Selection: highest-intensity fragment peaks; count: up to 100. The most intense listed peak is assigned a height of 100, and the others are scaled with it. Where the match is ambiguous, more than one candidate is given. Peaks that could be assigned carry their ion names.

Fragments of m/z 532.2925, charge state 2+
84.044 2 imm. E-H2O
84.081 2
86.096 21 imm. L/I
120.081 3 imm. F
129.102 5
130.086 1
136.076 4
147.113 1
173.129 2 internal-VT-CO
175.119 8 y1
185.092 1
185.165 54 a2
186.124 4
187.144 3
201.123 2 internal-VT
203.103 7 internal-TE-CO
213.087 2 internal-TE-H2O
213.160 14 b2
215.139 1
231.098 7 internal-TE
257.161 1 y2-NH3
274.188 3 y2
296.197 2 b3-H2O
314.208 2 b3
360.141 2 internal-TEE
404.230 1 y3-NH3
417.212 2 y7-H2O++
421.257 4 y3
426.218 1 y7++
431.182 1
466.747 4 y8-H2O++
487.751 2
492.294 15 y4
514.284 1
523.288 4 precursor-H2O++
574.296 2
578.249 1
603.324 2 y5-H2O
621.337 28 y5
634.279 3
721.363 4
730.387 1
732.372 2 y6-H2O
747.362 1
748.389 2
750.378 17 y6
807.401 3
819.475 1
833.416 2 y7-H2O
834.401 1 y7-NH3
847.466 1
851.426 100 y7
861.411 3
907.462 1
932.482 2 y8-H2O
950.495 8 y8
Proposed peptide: LVTEEAFVR [0.99]
Monoisotopic mass: 1062.5710 Da
Error: -0.5 ppm
Share of listed intensity explained: 86%
Bond coverage: 8 of 8
Protein match: Uncharacterized protein (KIW84_015818, A0A9D5H117)
Position in protein: 212-220
Species: Pisum sativum
Precursor neutral mass: 1062.570 Da
Order not shown by the fragments: none

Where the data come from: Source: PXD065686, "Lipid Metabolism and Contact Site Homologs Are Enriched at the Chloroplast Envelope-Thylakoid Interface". In terms of species, the sample is from Lathyrus oleraceus. The sample: material: chloroplast membrane fraction; extract: sucrose gradient membrane fraction, in-gel tryptic digest. Peptides were produced with trypsin as the protease. The peptides were measured on Orbitrap Eclipse.